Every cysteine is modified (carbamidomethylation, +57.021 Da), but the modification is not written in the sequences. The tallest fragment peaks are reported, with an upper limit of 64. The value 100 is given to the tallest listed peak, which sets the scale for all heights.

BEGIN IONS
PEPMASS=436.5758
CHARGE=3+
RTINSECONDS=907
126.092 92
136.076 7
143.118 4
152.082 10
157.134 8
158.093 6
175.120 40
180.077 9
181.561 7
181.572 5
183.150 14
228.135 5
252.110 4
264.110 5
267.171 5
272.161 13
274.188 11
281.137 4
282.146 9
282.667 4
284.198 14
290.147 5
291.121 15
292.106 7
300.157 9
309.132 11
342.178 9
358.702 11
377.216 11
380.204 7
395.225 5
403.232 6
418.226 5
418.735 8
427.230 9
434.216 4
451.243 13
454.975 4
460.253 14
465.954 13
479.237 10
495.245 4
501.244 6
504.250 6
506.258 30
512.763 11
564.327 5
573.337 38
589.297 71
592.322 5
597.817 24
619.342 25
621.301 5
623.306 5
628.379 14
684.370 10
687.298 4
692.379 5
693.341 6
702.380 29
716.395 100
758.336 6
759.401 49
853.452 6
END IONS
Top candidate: LK[Acetyl]GNHPIETTR, 0.99
Mods: acetylation on K2
Theoretical neutral mass: 1306.6993 Da
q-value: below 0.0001
Observed mass: 1306.706 Da
Stretches of unproven order: G3-N4
Fragment assignments: y1 +R = 175.12, y3 +TT = 377.22, y4 +E = 506.26, y5 +I = 619.34, y6 +P = 716.40, y6 2+ = 358.70, y7 +H = 853.45, y7 2+ = 427.23, y9 2+ +GN = 512.76, y9 3+ = 342.18, y10 2+ +K[Acetyl] = 597.82, b2 +LK[Acetyl] = 284.20, b4 2+ +GN = 228.14, b5 +H = 592.32, y1-NH3 = 158.09, y7-H2O 2+ = 418.23, y9-NH3 2+ = 504.25, b2-NH3 = 267.17, a5 = 564.33, int NH = 252.11, int GNH = 309.13, int K[Acetyl]GNH = 479.24, imm(K(ac)-NH3) = 126.09, imm(K(ac)) = 143.12

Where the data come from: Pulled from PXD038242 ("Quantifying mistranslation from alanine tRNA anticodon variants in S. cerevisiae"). This one is from Saccharomyces cerevisiae. The sample: material: cells; medium: medium lacking leucine and uracil. Proteolytic enzyme: trypsin. Setup: Orbitrap Eclipse, HCD.